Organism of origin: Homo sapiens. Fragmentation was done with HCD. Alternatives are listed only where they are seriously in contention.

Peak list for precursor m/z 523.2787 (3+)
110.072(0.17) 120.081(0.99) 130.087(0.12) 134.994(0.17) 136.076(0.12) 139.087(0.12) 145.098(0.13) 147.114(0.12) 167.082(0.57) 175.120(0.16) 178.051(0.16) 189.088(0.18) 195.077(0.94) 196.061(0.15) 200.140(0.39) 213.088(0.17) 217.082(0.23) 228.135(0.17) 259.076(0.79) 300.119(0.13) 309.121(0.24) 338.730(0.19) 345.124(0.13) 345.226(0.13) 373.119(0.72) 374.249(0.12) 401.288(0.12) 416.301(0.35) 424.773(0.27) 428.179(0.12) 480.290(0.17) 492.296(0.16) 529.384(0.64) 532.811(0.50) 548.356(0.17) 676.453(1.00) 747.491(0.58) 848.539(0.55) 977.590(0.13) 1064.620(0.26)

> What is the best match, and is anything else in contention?
EM[Oxidation]NLSETAFIRKL [99%]

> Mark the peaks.
416.301 [y3 +RKL], 529.384 [y4 +I], 676.453 [y5 +F], 338.730 [y5++], 747.491 [y6 +A], 374.249 [y6++], 848.539 [y7 +T], 424.773 [y7++], 977.590 [y8 +E], 1064.620 [y9 +S], 532.811 [y9++], 200.140 [y3-NH3++], 480.290 [y8-H2O++], 213.088 [b2-CH4SO], 259.076 [b2-H2O], 373.119 [b3-H2O], 189.088 [internal SE-CO], 217.082 [internal SE], 228.135 [internal NL], 120.081 [F immonium]

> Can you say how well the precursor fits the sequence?
Calculation gives m/z 523.2765, hence an error of +4.3 ppm.